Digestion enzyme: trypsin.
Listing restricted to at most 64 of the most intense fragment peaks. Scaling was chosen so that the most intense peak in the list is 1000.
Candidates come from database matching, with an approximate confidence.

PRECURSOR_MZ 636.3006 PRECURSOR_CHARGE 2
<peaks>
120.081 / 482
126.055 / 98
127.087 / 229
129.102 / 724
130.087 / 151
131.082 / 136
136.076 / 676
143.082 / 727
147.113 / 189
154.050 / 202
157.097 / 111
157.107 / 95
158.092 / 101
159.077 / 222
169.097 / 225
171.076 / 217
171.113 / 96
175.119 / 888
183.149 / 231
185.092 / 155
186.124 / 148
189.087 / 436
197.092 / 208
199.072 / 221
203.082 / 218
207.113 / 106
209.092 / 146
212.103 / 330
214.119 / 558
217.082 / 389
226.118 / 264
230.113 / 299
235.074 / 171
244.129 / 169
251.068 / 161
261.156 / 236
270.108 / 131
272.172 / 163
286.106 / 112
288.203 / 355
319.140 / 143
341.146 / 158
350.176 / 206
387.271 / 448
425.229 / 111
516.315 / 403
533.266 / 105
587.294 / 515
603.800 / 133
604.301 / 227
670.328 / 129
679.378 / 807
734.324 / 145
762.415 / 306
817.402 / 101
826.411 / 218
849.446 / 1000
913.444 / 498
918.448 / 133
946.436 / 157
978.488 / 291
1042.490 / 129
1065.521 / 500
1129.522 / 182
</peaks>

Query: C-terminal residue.
R, arginine.

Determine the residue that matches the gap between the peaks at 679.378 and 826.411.
The difference is 147.033, which corresponds to methionine (M) with oxidation, residue mass 147.035.

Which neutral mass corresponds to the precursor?
Subtract 1.00728 from the m/z and multiply the result by 2: 1270.587 Da.

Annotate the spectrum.
ion	m/z
y1 +R	175.119
y2 +L	288.203
y3 +V	387.271
y4 +E	516.315
y5 +Y	679.378
y6 +M(+15.99)	826.411
y7 +S	913.444
y8 +E	1042.490
y9 +S	1129.522
b2 +AA	143.082
b3 +S	230.113
y1-H2O	157.107
y1-NH3	158.092
y6-CH4SO	762.415
y7-CH4SO	849.446
y8-CH4SO	978.488
y9-CH4SO	1065.521
b3-H2O	212.103
b4-H2O	341.146
parent-CH4SO++	604.301
immonium Y	136.076

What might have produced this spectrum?
AASESM(+15.99)YEVLR (very high)

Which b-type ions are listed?
b2 and b3.

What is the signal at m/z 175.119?
m/z 175.119 is identified as y1, representing the last residue (R), charge 1+.